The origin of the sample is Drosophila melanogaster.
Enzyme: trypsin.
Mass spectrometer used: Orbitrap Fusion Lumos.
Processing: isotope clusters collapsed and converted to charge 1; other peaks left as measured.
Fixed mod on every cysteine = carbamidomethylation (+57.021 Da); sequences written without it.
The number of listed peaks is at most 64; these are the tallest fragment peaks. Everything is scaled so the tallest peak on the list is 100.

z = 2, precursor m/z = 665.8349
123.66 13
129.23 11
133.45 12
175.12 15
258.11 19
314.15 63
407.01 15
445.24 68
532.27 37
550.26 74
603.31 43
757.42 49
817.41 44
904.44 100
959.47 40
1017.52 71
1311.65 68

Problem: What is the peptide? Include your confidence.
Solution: NAQLSDVASPNSK (confidence 0.99)

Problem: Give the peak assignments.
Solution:
* 445.24 = y4
* 532.27 = y5
* 603.31 = y6
* 817.41 = y8
* 904.44 = y9
* 1017.52 = y10
* 314.15 = b3

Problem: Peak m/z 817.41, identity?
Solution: Identity of m/z 817.41: y8 - the last 8 residues (DVASPNSK), charge 1+.

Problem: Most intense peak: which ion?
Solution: m/z 904.44, ion y9, the last 9 residues (SDVASPNSK), charge 1+.

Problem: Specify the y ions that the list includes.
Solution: y4, y5, y6, y8, y9 and y10.

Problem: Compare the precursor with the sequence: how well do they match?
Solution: A theoretical m/z of 665.8335 puts the error at +2.1 ppm.